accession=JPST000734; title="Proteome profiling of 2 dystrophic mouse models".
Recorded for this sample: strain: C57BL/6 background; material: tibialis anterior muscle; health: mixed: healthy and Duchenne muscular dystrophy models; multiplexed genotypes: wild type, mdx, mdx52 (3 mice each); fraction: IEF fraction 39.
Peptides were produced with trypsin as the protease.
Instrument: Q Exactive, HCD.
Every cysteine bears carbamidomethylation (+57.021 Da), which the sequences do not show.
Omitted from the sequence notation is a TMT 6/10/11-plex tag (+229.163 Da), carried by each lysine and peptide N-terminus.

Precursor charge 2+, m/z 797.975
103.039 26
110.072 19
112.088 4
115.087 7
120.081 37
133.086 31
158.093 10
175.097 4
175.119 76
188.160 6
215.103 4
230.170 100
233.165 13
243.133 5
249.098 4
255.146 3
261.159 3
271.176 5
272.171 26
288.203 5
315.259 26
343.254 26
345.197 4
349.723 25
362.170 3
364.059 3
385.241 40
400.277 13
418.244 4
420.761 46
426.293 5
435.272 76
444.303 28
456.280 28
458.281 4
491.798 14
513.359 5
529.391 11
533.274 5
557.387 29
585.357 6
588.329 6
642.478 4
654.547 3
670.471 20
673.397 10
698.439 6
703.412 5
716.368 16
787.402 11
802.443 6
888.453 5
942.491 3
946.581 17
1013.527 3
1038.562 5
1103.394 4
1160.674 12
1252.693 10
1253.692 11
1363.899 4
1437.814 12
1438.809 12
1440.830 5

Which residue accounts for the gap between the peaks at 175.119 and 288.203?
Gap of 113.084 observed, consistent with residue mass 113.084 for leucine or isoleucine (L/I).

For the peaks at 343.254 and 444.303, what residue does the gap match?
With a residue mass of 101.048, threonine (T) matches the gap of 101.049.

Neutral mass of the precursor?
(m/z − 1.00728) × 2 = 1593.935 Da.

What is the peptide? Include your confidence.
  LTLLEFVDFLR | 99%

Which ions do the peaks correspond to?
112.088 immonium R-NH3; 120.081 immonium F; 158.093 y1-NH3; 175.119 y1; 215.103 internal VD; 230.170 intact tag; 233.165 internal FL-CO; 243.133 internal LE; 261.159 internal FL; 271.176 y2-NH3; 288.203 y2; 315.259 a1; 343.254 b1; 362.170 internal FVD; 418.244 y3-NH3; 426.293 b2-H2O; 435.272 y3; 444.303 b2; 529.391 a3; 533.274 y4-NH3; 557.387 b3; 642.478 a4; 670.471 b4; 946.581 b6; 1038.562 y8; 1160.674 b8; 1252.693 y10; 1253.692 y10 iso1

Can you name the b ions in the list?
b1, b2, b3, b4, b6 and b8.

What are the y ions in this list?
y1, y2, y3, y8 and y10.

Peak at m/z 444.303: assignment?
The peak at m/z 444.303 is assigned to b2, which represents the first 2 residues (LT), charge 1+.

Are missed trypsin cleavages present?
No missed cleavages.